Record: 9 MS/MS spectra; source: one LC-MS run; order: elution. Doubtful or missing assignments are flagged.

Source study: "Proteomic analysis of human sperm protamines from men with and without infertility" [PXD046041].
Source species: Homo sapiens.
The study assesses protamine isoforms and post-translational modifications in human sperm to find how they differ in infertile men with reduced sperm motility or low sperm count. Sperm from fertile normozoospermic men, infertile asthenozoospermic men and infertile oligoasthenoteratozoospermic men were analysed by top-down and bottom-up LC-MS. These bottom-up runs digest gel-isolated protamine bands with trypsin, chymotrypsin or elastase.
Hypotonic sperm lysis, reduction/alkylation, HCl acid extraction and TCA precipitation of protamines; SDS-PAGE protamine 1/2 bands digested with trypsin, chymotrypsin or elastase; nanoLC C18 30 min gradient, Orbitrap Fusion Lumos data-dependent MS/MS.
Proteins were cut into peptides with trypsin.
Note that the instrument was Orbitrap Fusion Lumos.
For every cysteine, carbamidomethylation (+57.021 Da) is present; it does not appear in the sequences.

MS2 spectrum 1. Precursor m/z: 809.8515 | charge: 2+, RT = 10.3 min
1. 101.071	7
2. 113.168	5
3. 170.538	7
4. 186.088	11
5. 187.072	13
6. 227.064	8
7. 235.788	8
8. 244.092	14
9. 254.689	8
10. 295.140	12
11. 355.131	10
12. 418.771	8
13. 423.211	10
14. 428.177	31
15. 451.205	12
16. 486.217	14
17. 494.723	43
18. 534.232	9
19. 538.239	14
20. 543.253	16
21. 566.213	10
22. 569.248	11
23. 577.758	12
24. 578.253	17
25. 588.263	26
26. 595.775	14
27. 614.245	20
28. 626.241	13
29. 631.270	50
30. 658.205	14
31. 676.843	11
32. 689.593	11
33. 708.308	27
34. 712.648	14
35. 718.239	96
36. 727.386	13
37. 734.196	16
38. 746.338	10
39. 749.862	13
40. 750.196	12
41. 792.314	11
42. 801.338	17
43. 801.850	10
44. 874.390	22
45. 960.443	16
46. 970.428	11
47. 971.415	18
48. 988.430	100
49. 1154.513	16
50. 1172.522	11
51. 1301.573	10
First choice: GGQAHHGTQNPSQDQG (prob. 0.99)
Modified residues: none
Theoretical neutral mass: 1617.6880 Da
Mass error: +0.3 ppm
Bond coverage: 8 of 15
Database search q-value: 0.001
Observed mass: 1617.688 Da
Peptide ends: one end was not made by the enzyme
Order taken from the database: G1-H5, G7-T8, Q13-D14, Q15-G16
Assignments: {"y6": 631.27, "b5": 451.21, "b6": 588.26, "b8": 746.34, "b9": 874.39, "b10": 988.43, "b10(2+)": 494.72, "b11(2+)": 543.25, "b12": 1172.52, "b14(2+)": 708.31, "y2-18": 186.09, "y2-17": 187.07, "y6-17": 614.25, "b10-18": 970.43, "b10-17": 971.42, "b10-17(2+)": 486.22, "b12-18": 1154.51, "b12-18(2+)": 577.76, "b12-17(2+)": 578.25, "a5": 423.21, "a10": 960.44, "p-17(2+)": 801.34, "internal-QD": 244.09, "internal-PSQD": 428.18, "Q immonium": 101.07}

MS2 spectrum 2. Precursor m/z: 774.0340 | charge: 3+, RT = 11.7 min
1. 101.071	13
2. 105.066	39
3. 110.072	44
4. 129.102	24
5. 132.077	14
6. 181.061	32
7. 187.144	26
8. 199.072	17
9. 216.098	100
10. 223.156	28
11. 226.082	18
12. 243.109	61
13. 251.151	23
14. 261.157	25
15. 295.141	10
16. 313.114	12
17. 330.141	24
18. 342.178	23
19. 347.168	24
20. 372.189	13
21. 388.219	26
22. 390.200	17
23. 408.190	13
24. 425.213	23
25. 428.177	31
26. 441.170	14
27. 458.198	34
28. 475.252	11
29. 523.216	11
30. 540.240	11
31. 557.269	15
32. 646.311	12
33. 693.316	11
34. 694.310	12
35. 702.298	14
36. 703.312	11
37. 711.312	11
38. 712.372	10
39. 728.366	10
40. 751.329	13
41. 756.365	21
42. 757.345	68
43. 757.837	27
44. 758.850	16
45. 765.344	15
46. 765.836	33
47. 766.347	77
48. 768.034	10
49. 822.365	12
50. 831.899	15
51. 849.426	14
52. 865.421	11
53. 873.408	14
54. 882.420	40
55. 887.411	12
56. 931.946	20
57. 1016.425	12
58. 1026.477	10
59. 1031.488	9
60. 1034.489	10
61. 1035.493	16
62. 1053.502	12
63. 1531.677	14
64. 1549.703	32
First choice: SQNQVTIPSQDQEH(+15.99)GHKENK (prob. 0.25); SQNQVTIPSQDQEHGH(+15.99)KENK (prob. 0.20); SQNQVTIP(+15.99)SQDQEHGHKENK (prob. 0.15)
Positional isomers that this scan does not fully resolve.
Observed mass: 2319.080 Da
Assignments, assuming the first: {"y2": 261.16, "y3": 390.20, "y6": 712.37, "y7": 865.42, "y13": 1549.70, "y14(2+)": 831.90, "y15(2+)": 882.42, "y16(2+)": 931.95, "b2": 216.10, "b3": 330.14, "b4": 458.20, "b5": 557.27, "y1-18": 129.10, "y3-18": 372.19, "y13-18": 1531.68, "y13-18(2+)": 766.35, "y15-18(2+)": 873.41, "b2-17": 199.07, "b3-17": 313.11, "b4-17": 441.17, "b5-17": 540.24, "p-18(3+)": 768.03, "internal-QN": 243.11, "internal-NQV": 342.18, "internal-PSQD": 428.18, "Q immonium": 101.07, "H immonium": 110.07}

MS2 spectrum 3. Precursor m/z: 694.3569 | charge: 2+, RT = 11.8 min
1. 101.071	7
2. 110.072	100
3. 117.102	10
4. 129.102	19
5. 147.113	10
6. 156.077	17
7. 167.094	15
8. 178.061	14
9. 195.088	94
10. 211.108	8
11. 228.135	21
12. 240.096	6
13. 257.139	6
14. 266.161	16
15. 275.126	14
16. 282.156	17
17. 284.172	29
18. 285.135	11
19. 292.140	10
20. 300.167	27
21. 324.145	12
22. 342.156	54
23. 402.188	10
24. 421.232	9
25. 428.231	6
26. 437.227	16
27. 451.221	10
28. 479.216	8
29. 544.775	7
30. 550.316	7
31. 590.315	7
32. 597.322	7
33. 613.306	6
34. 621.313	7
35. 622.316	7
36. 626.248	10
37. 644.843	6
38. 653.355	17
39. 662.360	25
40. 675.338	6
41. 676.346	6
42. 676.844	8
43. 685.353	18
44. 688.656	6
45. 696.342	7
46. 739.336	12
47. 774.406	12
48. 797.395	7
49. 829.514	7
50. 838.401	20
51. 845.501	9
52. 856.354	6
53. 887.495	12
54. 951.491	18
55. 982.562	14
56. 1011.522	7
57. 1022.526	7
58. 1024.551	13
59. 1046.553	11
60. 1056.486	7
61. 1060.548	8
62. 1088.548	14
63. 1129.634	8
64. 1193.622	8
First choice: GHFHM(+15.99)IVIHH(+15.99)K (prob. 0.70)
Observed mass: 1386.699 Da
Assignments: {"y1": 147.11, "y2": 300.17, "y3": 437.23, "y4": 550.32, "y8": 1046.55, "y9": 1193.62, "y9(2+)": 597.32, "b2": 195.09, "b3": 342.16, "b4": 479.22, "b5": 626.25, "b6": 739.34, "b7": 838.40, "b8": 951.49, "b9": 1088.55, "b9(2+)": 544.78, "b10(2+)": 621.31, "y1-18": 129.10, "y2-18": 282.16, "y7-64": 845.50, "y8-64": 982.56, "y9-64": 1129.63, "b3-18": 324.15, "b6-64": 675.34, "b7-64": 774.41, "b8-64": 887.50, "b9-64": 1024.55, "a2": 167.09, "a4": 451.22, "a9": 1060.55, "p-64(2+)": 662.36, "p-18(2+)": 685.35, "internal-HF-28": 257.14, "internal-HF": 285.14, "H immonium": 110.07}

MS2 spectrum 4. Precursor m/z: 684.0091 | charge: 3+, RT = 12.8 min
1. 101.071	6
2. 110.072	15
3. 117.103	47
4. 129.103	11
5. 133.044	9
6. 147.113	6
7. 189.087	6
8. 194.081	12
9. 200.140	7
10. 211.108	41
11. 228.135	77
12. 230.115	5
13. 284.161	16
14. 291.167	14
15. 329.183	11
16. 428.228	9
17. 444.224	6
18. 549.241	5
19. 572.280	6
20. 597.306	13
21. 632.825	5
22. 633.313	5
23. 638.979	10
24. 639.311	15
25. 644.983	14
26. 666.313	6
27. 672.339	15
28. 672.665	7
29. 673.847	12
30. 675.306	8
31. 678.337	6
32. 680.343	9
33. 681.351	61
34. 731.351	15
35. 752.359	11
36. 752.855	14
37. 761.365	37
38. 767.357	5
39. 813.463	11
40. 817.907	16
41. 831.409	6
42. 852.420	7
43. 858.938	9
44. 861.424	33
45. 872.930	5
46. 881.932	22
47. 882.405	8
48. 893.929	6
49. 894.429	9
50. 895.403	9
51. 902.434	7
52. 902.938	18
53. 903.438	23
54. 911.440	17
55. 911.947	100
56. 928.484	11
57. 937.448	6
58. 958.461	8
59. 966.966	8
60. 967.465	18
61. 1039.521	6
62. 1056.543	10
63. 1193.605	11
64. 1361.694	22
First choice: VQTSLCPAHQDKLQH(+15.99)GSK (prob. 0.70)
Observed mass: 2049.005 Da
Assignments: {"y1": 147.11, "y3": 291.17, "y4": 444.22, "y5": 572.28, "y7": 813.46, "y8": 928.48, "y9": 1056.54, "y10": 1193.61, "y10(2+)": 597.31, "y11(2+)": 632.83, "y12": 1361.69, "y12(2+)": 681.35, "y13(2+)": 761.37, "y14(2+)": 817.91, "y15(2+)": 861.42, "y16(2+)": 911.95, "b2": 228.14, "b3": 329.18, "y1-18": 129.10, "y9-17": 1039.52, "y12-18(2+)": 672.34, "y13-18(2+)": 752.36, "y13-17(2+)": 752.86, "y15-18(2+)": 852.42, "y16-18(2+)": 902.94, "y16-17(2+)": 903.44, "y17-18(2+)": 966.97, "y17-17(2+)": 967.47, "b2-17": 211.11, "a2": 200.14, "p-17(3+)": 678.34, "internal-TS": 189.09, "internal-QT": 230.12, "internal-PAHQD": 549.24, "Q immonium": 101.07, "H immonium": 110.07, "C(cam) immonium": 133.04}

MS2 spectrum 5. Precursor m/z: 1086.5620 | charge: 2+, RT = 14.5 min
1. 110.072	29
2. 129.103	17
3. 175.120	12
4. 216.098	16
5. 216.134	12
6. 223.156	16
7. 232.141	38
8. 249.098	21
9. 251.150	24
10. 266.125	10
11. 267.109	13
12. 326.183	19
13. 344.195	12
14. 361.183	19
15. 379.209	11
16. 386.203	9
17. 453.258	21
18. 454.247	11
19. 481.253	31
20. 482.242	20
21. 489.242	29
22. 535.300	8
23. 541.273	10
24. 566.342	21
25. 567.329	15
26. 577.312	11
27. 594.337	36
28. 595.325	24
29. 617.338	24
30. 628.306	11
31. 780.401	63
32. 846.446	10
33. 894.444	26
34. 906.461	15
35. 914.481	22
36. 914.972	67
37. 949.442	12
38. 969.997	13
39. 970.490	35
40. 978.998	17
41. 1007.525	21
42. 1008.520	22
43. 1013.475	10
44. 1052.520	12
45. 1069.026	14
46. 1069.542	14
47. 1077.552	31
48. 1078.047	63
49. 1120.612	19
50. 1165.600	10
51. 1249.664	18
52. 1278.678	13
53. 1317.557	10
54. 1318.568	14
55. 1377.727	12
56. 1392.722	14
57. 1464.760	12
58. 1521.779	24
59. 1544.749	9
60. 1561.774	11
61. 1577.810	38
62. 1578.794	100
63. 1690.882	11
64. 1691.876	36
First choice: SKQHLGGSQQ(+0.98)LLNYKQEGR (prob. 0.90); SKQHLGGSQ(+0.98)QLLNYKQEGR (prob. 0.05)
Positional isomers that this scan does not fully resolve.
Modified residues: deamidation on Q10
Theoretical neutral mass: 2171.1083 Da
Mass error: +0.5 ppm
Bond coverage: 17 of 18
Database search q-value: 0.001
Observed mass: 2171.109 Da
Order taken from the database: S1-K2
Assignments, assuming the first: {"y1": 175.12, "y2": 232.14, "y3": 361.18, "y4": 489.24, "y5": 617.34, "y6": 780.40, "y7": 894.44, "y8": 1007.53, "y9": 1120.61, "y10": 1249.66, "y11": 1377.73, "y12": 1464.76, "y13": 1521.78, "y14": 1578.79, "y15": 1691.88, "y15(2+)": 846.45, "y16(2+)": 914.97, "y17(2+)": 979.00, "b2": 216.13, "b3": 344.20, "b4": 481.25, "b5": 594.34, "b10": 1052.52, "b11": 1165.60, "b12": 1278.68, "b13": 1392.72, "y14-17": 1561.77, "y17-18(2+)": 970.00, "y17-17(2+)": 970.49, "b3-18": 326.18, "b5-17": 577.31, "a4": 453.26, "a5": 566.34, "p-18(2+)": 1077.55, "p-17(2+)": 1078.05, "internal-SQ": 216.10, "internal-HL-28": 223.16, "internal-HL": 251.15, "internal-QH": 266.13, "internal-QHL": 379.21, "internal-KQE": 386.20, "H immonium": 110.07, "y8 isotope": 1008.52}

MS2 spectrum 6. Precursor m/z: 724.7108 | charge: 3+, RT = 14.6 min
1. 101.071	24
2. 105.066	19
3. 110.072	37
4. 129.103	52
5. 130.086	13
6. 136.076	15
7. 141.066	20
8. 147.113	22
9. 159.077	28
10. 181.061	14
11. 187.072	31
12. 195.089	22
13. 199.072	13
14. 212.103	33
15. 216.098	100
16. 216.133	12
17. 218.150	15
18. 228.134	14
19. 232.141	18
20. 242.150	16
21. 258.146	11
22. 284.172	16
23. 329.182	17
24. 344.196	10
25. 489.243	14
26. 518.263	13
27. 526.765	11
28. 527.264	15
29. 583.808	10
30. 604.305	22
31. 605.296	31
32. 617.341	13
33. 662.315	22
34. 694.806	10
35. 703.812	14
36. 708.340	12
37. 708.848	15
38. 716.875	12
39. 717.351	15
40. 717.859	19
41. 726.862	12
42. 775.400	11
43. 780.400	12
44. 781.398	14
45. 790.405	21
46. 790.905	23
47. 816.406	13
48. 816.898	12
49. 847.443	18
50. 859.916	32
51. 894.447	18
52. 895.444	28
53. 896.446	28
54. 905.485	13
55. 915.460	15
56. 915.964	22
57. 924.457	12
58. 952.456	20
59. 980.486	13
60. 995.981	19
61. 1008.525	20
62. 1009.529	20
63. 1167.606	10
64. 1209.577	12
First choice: SKQHLGGSQ(+0.98)QLLNYKQEGR (prob. 0.75); SKQ(+0.98)HLGGSQQLLNYKQEGR (prob. 0.05); SKQHLGGSQQ(+0.98)LLNYKQEGR (prob. 0.05)
Positional isomers that this scan does not fully resolve.
Observed mass: 2171.111 Da
Assignments, assuming the first: {"y2": 232.14, "y4": 489.24, "y5": 617.34, "y6": 780.40, "y7": 894.45, "b2": 216.13, "b3": 344.20, "b9": 924.46, "b10(2+)": 526.77, "y14-17(2+)": 781.40, "Q immonium": 101.07, "H immonium": 110.07, "Y immonium": 136.08}

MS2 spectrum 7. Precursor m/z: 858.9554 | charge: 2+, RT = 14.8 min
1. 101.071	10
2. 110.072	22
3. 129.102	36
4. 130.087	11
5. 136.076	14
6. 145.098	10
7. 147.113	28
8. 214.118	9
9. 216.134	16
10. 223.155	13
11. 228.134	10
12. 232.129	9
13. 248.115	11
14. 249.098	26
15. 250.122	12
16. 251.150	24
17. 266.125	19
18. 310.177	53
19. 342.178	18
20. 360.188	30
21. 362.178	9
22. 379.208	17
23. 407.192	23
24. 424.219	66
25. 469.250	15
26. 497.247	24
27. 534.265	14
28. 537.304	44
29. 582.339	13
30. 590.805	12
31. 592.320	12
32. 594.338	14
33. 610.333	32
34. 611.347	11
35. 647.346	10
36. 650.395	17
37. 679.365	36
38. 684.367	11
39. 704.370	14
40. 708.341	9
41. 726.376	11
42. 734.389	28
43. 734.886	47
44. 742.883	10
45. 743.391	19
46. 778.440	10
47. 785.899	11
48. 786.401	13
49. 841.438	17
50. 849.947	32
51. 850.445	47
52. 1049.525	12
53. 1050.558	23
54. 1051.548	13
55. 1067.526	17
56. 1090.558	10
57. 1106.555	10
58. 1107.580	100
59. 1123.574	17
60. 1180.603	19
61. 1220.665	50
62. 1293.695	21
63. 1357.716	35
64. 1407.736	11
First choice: no reliable match
Observed mass: 1715.896 Da

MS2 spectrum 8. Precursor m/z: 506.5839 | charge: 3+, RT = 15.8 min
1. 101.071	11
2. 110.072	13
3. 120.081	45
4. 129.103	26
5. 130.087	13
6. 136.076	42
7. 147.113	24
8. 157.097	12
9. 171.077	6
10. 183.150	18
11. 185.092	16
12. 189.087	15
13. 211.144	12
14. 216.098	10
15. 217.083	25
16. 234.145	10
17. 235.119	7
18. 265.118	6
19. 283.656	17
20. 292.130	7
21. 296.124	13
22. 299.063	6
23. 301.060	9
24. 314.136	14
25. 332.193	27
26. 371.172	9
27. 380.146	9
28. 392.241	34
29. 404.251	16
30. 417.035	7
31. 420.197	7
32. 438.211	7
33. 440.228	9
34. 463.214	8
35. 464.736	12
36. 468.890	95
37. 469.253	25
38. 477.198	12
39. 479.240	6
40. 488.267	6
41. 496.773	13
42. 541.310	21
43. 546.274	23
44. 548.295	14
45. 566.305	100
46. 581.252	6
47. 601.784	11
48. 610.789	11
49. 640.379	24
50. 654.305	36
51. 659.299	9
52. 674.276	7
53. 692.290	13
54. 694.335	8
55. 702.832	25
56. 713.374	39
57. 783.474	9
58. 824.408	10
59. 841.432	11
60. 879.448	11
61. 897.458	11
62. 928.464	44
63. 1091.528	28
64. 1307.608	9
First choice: no peptide assigned
Observed mass: 1516.730 Da

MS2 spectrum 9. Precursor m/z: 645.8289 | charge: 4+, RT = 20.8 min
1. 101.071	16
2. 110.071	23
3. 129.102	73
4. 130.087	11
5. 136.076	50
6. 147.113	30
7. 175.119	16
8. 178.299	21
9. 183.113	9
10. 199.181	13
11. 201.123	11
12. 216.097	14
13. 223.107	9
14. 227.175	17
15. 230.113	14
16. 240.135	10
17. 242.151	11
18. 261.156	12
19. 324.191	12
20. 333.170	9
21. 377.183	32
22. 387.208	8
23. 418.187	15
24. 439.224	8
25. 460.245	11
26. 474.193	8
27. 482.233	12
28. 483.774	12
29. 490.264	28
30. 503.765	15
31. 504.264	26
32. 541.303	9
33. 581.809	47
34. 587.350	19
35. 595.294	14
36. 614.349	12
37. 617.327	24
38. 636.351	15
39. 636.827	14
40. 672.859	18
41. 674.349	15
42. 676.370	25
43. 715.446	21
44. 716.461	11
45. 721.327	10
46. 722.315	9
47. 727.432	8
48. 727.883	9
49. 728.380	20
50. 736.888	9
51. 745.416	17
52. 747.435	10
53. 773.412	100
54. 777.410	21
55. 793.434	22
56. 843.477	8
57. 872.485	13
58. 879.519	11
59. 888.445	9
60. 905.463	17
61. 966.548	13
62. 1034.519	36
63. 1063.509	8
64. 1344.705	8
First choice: TQGGSQSSYVLQTEELVVN(+0.98)KQQR (prob. 0.35); TQGGSQSSYVLQTEELVVNKQQ(+0.98)R (prob. 0.30); TQGGSQSSYVLQTEELVVNKQ(+0.98)QR (prob. 0.25)
Positional isomers that this scan does not fully resolve.
Observed mass: 2579.286 Da
Assignments, assuming the first: {"y1": 175.12, "y5": 674.35, "y6": 773.41, "y7": 872.49, "y11": 1344.71, "y11(2+)": 672.86, "y12(2+)": 736.89, "y13(2+)": 793.43, "b2": 230.11, "y12-18(2+)": 727.88, "y12-17(2+)": 728.38, "Q immonium": 101.07, "Y immonium": 136.08}